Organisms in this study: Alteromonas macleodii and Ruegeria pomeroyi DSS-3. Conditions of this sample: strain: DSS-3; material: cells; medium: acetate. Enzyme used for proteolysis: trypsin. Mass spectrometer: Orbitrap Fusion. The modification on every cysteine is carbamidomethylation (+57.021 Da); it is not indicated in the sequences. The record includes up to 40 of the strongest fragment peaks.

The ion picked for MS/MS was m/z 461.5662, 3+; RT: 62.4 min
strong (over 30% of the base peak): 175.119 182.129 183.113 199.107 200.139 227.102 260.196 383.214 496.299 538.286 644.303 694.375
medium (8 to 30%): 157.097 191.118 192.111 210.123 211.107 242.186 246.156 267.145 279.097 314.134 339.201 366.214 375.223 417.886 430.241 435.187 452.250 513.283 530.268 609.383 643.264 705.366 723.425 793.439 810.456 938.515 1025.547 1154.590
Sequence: MPESGASNLLHAR, probability 99%
Monoisotopic mass: 1381.6772 Da | Share of listed intensity explained: 32% | Backbone bonds with an ion: 11 of 12 | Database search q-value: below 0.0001 | Protein match: DUF924 domain-containing protein (SPO2224, Q5LRA5) | Position in protein: 133-145 | Order not fixed by the main ion series: G5-A6
Ions assigned: y1 = 175.119; y3++ = 192.111; y2 = 246.156; int PES = 314.134; y3 = 383.214; y12+++ = 417.886; y4 = 496.299; y5 = 609.383; y6 = 723.425; y7 = 810.456; y9 = 938.515; y10 = 1025.547; y11 = 1154.590